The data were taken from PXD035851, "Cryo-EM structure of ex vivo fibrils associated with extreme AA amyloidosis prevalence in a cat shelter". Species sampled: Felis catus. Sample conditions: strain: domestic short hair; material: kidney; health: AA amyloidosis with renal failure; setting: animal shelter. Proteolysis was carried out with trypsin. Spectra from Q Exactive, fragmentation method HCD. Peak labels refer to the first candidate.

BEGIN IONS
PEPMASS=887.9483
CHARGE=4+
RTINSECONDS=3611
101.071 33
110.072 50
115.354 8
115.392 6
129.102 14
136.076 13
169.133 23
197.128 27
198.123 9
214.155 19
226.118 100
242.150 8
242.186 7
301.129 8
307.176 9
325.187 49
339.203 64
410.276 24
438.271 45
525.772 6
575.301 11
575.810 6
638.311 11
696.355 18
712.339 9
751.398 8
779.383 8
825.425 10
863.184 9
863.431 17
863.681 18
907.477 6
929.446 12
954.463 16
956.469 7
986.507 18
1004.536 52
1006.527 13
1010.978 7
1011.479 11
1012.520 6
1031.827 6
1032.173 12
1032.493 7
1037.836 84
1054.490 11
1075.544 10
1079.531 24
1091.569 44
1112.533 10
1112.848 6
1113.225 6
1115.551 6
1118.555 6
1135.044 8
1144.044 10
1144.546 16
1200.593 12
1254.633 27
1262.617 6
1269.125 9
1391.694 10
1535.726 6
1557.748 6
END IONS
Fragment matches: {"101.071": "Imm-Q", "110.072": "Imm-H", "136.076": "Imm-Y", "169.133": "a2", "197.128": "b2", "198.123": "int(PQ-CO)", "214.155": "int(QI-CO)", "226.118": "int(PQ)", "242.150": "int(QI)", "301.129": "int(YH)", "307.176": "b3-H2O", "325.187": "b3", "339.203": "int(PQI)", "410.276": "a4", "438.271": "b4", "575.301": "b11(2+)", "638.311": "y6", "696.355": "y13(2+)", "751.398": "y7", "825.425": "y15-H2O(2+)", "863.184": "y31(4+)", "863.431": "y31(4+) iso1", "863.681": "y31(4+) iso2", "907.477": "y9", "956.469": "y26(3+)", "1004.536": "y10", "1037.836": "y28(3+)", "1075.544": "y29(3+)", "1079.531": "b19(2+)", "1091.569": "y11", "1135.044": "y20-H2O(2+)", "1144.044": "y20(2+)", "1144.546": "y20(2+) iso1", "1200.593": "y21(2+)", "1254.633": "y12", "1269.125": "y22(2+)", "1391.694": "y13"}
Hits: {"VPQIPFGSSVHIEPYTELYHYSPGVITSSSTR": 0.90}
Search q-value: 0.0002 | Taxon: Felis catus | Residues whose order the peaks leave open: P5-F6, G7-V10, E13-Y19, G24-V25, T27-R32